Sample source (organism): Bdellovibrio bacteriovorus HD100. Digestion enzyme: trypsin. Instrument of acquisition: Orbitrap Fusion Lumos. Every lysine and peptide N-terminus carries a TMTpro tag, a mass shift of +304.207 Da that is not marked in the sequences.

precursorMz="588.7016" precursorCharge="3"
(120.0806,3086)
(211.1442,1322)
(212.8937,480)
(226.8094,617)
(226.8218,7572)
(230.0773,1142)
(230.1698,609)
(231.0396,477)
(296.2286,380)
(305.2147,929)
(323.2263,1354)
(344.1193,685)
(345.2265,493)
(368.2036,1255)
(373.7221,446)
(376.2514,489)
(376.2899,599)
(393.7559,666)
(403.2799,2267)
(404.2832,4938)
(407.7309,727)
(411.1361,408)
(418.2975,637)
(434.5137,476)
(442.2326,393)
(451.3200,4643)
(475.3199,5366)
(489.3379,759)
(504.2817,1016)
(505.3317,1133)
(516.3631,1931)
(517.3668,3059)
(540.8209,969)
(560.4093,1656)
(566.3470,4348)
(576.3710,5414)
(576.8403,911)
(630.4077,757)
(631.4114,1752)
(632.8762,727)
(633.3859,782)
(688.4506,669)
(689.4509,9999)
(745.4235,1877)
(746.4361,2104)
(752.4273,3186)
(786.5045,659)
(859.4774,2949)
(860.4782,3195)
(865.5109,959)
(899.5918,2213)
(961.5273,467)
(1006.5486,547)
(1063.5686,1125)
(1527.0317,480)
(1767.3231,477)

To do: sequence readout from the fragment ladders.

Precursor neutral mass is 1763.083 Da (m/z 588.7016, charge state 3+).

y ions: C-terminus first, starting mass water plus a proton (19.018):
y1 451.3200: +432.3022 = K(+304.21)
y2 566.3470: +115.0270 = D
y3 752.4273: +186.0803 = W
y4 865.5109: +113.0836 = L/I
Subtract the last y ion from the whole peptide (MH+): 898.58 = unidentified residues

b series from the N-terminal end, starting value H+ (1.007):
b2 505.3317: +504.3244 = a mass that would fit L/I + S, or T + V, after taking off the terminal +304.21
b3 576.3710: +71.0393 = A
b4 689.4509: +113.0799 = L/I
b5 786.5045: +97.0536 = P
b6 899.5918: +113.0873 = L/I

Result: <504.3244>ALPLLWDK, incomplete where a mass is shown. Mass does not tell L from I, so L stands for either.

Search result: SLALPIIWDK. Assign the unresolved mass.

504.3244 Da is (+304.21)-SL, whose residues add up to 504.323.
The peptide's calculated mass is 1763.084 Da.

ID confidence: 98%
Matched peaks: 305.2147: tag ion, 368.2036: y3-NH3++, 451.3200: y1, 505.3317: b2, 566.3470: y2, 576.3710: b3, 689.4509: b4, 752.4273: y3, 786.5045: b5, 865.5109: y4, 899.5918: b6